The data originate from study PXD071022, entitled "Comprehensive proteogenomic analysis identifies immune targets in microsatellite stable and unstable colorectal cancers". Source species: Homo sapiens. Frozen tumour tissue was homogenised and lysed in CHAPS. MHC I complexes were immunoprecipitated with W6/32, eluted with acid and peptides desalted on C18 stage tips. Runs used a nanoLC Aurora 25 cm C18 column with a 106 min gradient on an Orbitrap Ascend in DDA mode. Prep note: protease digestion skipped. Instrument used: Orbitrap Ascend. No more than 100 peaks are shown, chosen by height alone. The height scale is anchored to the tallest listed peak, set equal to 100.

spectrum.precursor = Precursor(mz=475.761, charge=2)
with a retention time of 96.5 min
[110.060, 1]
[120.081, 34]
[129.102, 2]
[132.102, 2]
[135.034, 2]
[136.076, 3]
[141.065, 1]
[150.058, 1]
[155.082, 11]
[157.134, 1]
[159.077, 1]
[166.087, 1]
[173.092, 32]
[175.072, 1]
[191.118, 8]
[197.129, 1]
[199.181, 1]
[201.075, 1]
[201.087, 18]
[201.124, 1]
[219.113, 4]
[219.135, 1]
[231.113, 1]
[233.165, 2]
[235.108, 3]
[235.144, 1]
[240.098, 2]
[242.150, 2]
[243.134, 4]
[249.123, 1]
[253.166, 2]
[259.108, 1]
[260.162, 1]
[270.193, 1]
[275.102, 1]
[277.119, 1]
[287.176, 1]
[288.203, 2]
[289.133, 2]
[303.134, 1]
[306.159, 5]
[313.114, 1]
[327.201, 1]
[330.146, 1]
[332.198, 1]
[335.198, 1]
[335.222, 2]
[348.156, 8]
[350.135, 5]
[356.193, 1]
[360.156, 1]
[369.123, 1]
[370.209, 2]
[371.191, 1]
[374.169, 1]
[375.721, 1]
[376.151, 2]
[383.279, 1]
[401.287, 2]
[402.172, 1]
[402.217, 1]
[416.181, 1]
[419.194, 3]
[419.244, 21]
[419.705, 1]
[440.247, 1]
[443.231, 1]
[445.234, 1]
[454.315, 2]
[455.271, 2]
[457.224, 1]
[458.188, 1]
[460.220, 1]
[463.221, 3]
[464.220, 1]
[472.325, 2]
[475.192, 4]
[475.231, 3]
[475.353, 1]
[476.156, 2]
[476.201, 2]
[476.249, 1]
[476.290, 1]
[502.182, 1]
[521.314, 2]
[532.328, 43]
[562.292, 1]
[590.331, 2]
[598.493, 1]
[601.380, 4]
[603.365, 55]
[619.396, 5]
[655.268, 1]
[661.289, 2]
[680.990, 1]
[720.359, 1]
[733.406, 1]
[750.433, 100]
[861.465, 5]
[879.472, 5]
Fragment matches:
ion	m/z
Imm-F	120.08
y_1+	150.06
a_2+	173.09
int(FA-CO)	191.12
b_2+	201.09
int(FA)	219.11
int(EF-CO)	249.12
int(EF-H2O)	259.11
int(LR)	270.19
int(EF)	277.12
y_2-NH3+	289.13
y_2+	306.16
b_3-H2O+	330.15
int(FAI)	332.20
b_3+	348.16
y_6++	375.72
int(ILR)	383.28
y_3-NH3+	402.22
b_4+	419.19
y_3+	419.24
y_7++	440.25
int(AILR)	454.32
y_4+	532.33
y_5+	603.37
y_6-NH3+	733.41
y_6+	750.43
y_7-H2O+	861.47
y_7+	879.47
Rank 1: AEFAILRM
Conf.: near certain, 99%
Elemental formula: C43H71N11O11S
Calculated monoisotopic mass: 949.5055 Da
Share of listed intensity explained: 75%
Bonds covered: 7 of 7
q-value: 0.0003
Stretches of unproven order: none